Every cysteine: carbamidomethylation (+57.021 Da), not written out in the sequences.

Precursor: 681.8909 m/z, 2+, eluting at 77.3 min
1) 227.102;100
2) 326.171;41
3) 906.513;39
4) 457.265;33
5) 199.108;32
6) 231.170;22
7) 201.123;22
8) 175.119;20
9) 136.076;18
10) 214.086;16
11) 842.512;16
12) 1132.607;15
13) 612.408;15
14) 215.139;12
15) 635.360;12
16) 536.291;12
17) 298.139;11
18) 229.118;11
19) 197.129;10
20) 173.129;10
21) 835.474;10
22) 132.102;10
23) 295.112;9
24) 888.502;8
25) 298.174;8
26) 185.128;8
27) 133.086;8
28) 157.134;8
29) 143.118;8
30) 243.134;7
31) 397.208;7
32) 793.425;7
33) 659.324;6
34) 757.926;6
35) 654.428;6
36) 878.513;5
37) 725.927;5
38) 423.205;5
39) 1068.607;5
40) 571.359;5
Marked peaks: y1 132.102; y2 231.170; b2 295.112; internal-APE 298.139; internal-PEV 326.171; internal-APEV 397.208; b3 423.205; y4 457.265; b4 536.291; b5-CH4SO 571.359; b5 635.360; b7 835.474; b8-CH4SO 842.512; a8 878.513; b8-H2O 888.502; b8 906.513; b10-CH4SO 1068.607; b10 1132.607
Matches:
* FM[Oxidation]KIVSLAPEVL	0.65
* FM[Oxidation]KIVSLAPEVI	0.35
Mass alone cannot separate the I and L versions.
Neutral mass: 1361.767 Da

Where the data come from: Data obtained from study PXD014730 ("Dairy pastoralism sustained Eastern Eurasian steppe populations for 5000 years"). Conditions of this sample: organism: Homo sapiens (ancient); material: dental calculus; extract: demineralized, SP3 protein extraction. Proteins were proteolysed with trypsin. Instrument: Q Exactive.